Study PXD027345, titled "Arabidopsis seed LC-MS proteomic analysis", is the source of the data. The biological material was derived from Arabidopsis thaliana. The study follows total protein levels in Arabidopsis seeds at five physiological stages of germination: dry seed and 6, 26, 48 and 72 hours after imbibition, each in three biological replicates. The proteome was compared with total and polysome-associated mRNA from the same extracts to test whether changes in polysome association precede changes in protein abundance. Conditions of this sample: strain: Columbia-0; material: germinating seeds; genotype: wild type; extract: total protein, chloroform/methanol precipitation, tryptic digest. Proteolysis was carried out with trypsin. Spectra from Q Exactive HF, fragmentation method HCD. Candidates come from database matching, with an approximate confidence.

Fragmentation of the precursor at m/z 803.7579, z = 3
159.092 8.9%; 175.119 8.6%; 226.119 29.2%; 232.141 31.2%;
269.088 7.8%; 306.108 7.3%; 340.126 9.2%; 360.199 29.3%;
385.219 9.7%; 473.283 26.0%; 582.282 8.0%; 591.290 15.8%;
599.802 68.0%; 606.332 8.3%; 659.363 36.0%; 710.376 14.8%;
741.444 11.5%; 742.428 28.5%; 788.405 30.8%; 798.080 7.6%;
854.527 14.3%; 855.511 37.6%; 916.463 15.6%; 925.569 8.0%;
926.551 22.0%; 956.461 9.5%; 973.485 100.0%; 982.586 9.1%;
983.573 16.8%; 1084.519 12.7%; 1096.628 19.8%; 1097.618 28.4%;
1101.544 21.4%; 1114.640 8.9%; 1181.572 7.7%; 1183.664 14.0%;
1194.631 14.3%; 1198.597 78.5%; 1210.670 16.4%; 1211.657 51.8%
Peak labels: 175.119: y1, 232.141: y2, 360.199: y3, 473.283: y4, 659.363: y5, 788.405: y6, 916.463: y7, 973.485: y8, 1101.544: y9, 1198.597: y10, 599.802: y10(2+), 385.219: b3, 742.428: b6, 855.511: b7, 926.551: b8, 983.573: b9, 1097.618: b10, 1211.657: b11, 606.332: b11(2+), 956.461: y8-NH3, 1084.519: y9-NH3, 1181.572: y10-NH3, 591.290: y10-NH3(2+), 1194.631: b11-NH3, 710.376: b13-NH3(2+), 1183.664: a11, 798.080: prec-NH3(3+), 226.119: internal PQ, 159.092: Imm-W
Top hit: N(+0.98)LRPFLIAGNNPQGQEWLQGR
Certainty: strong, 90%
Molecular formula: C107H165N33O31; Error: +7.0 ppm; Bonds covered: 16 of 20; Neutral mass: 2408.252 Da; Residues whose order the peaks leave open: N1-R3, P4-L6